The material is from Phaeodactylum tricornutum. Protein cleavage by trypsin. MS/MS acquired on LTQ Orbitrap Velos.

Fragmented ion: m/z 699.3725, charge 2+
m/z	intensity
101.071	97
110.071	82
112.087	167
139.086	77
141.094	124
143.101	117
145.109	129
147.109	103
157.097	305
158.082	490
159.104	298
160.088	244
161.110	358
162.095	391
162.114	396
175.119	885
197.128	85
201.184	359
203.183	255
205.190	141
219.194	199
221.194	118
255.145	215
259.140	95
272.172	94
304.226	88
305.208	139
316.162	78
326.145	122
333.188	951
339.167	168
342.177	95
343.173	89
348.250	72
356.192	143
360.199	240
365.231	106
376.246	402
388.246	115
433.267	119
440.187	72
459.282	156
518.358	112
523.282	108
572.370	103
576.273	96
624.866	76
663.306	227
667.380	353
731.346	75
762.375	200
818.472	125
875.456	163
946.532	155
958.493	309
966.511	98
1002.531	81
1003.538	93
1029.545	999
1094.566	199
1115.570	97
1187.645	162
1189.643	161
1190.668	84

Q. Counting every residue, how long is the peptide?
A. Residue count: 11.

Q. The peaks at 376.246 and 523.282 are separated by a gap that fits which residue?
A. Between the peaks lies a gap of 147.036, matching methionine (M) with oxidation, for which the residue mass is 147.035.

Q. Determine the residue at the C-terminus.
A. Arginine (R).

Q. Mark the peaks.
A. 175.119 y1; 333.188 y3; 576.273 y6; 663.306 y7; 762.375 y8; 875.456 y9; 376.246 b1; 523.282 b2; 259.140 y2-NH3; 316.162 y3-NH3; 958.493 y10-CH4SO; 572.370 b3-CH4SO; 348.250 a1; 112.087 imm R-NH3

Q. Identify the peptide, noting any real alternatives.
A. [iTRAQ8plex]-AM[Oxidation]IVSGADGTR (prob. 0.99)